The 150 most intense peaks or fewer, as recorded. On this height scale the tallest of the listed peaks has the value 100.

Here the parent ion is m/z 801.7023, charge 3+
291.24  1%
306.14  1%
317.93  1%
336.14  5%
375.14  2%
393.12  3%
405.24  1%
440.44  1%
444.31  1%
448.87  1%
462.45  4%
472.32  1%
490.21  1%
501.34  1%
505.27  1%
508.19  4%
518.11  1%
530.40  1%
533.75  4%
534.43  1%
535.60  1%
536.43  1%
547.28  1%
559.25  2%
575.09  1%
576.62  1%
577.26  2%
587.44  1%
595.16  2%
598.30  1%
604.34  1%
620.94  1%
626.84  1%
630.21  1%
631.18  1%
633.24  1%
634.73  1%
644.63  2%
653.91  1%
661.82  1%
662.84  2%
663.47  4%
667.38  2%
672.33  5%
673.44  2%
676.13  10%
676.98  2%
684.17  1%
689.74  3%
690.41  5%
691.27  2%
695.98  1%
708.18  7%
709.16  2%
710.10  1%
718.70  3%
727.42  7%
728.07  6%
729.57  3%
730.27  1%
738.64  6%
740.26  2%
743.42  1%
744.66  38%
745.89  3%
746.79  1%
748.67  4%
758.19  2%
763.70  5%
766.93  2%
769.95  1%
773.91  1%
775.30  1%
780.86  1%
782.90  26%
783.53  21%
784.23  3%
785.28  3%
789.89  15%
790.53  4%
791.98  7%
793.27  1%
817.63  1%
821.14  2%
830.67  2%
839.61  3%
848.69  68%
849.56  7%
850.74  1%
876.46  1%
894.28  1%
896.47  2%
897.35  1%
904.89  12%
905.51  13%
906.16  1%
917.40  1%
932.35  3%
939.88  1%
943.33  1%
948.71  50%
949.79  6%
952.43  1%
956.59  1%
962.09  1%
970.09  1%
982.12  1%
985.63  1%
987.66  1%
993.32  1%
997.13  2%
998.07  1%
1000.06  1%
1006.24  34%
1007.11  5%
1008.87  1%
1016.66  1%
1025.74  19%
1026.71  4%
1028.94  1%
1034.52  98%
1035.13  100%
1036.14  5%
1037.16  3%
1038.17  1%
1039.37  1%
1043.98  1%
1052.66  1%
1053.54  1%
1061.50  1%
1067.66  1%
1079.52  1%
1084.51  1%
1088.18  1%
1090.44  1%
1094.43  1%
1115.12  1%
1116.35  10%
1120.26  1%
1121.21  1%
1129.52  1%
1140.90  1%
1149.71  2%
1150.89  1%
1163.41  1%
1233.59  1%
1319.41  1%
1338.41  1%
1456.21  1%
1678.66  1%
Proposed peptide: DGYGDSLIEEEEGLNDHNVVAK [0.99]
Mods: none | Elemental formula: C101H155N27O41 | Calculated mass: 2402.0874 Da | Explained intensity: 52% | Bonds covered: 11 of 21 | Observed mass: 2402.085 Da | Stretches of unproven order: D1-G2, G13-D16, H17-K22
Ion assignments: [(1034.52, "y19(2+)"), (848.69, "y15(2+)"), (948.71, "y17(2+)"), (744.66, "y20(3+)"), (1006.24, "y18(2+)"), (782.90, "y14-18(2+)"), (1025.74, "y19-18(2+)"), (904.89, "y16(2+)"), (1116.35, "y20(2+)"), (708.18, "b7"), (791.98, "y14(2+)"), (727.42, "y13(2+)"), (336.14, "b3"), (533.75, "y10(2+)"), (508.19, "b5"), (932.35, "b9-18"), (393.12, "b4"), (662.84, "y12(2+)"), (667.38, "y6"), (375.14, "b4-18"), (709.16, "b7 13C")]

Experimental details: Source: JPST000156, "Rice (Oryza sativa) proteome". Material from Oryza sativa was analysed. Conditions of this sample: material: undifferentiated cultured cells; extract: tryptic digest. Digested with trypsin. Data acquired on LTQ Orbitrap. Fragment masses are of low resolution, good to about 0.5 m/z.